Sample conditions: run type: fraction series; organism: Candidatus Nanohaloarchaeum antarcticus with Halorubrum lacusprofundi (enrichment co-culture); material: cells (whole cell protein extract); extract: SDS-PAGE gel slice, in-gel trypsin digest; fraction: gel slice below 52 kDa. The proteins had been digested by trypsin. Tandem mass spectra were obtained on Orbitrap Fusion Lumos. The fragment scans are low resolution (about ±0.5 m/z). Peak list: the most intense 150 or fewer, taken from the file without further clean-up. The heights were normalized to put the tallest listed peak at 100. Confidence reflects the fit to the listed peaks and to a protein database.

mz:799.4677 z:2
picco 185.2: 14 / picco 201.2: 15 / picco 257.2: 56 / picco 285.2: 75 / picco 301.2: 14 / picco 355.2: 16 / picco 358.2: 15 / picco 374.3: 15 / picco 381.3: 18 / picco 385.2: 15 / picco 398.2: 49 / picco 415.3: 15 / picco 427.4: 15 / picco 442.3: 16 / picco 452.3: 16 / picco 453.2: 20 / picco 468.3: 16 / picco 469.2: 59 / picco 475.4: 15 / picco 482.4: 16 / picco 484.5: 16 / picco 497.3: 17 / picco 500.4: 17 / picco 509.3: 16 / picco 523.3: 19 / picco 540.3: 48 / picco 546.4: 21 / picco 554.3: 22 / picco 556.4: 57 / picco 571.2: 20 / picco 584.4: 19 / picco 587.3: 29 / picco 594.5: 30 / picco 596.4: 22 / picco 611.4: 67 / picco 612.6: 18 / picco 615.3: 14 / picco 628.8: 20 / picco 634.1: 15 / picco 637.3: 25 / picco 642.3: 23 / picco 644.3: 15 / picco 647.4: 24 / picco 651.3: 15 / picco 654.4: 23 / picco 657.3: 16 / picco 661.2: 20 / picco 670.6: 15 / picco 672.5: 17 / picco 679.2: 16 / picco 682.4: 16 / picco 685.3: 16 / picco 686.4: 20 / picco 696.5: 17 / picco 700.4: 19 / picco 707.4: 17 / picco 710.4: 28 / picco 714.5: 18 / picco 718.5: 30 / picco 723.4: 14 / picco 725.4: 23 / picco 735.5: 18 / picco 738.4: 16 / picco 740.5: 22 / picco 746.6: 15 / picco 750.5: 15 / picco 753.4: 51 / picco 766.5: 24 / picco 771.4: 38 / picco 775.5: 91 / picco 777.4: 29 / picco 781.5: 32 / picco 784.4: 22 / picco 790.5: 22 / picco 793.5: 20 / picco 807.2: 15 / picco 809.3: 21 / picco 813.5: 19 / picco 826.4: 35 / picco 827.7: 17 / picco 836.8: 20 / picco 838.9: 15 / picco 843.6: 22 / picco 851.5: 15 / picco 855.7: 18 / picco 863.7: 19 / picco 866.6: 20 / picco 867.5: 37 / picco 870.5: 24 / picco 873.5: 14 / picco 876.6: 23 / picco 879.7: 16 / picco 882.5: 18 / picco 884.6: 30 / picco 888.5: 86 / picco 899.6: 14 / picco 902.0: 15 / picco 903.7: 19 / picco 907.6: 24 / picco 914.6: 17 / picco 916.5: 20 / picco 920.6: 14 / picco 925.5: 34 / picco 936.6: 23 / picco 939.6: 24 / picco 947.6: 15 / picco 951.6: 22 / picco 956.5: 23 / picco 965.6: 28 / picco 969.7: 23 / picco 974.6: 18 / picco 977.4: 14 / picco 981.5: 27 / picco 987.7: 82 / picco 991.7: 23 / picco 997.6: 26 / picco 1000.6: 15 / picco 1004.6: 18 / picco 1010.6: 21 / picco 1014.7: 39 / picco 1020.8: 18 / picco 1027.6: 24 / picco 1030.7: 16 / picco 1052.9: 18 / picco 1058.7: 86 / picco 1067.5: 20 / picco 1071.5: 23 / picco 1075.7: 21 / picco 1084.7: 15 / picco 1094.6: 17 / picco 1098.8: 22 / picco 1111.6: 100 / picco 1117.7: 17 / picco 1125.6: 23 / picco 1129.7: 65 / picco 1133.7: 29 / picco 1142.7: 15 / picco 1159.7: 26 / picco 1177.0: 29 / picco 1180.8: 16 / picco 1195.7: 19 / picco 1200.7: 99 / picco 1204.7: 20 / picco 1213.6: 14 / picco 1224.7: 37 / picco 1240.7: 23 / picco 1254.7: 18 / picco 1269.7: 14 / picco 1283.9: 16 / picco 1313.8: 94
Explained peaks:
257.2	a2+
285.2	b2+
374.3	y4+
381.3	b3-NH3+
398.2	b3+
452.3	b4-NH3+
469.2	b4+
475.4	y5+
523.3	b5-NH3+
540.3	b5+
546.4	y6+
611.4	b6+
612.6	b6+ isotope
647.4	y7+
682.4	a7+
700.4	y8-H2O+
710.4	b7+
718.5	y8+
775.5	y9+
790.5	precursor-H2O++
870.5	y10-H2O+
888.5	y10+
951.6	b10+
987.7	y11+
1058.7	y12+
1129.7	y13+
1200.7	y14+
1224.7	b13+
1313.8	y15+
ID: [Carbamidomethyl]-NLLAAAVIGATATVAGK (confidence 75%)
Precursor neutral mass: 1596.921 Da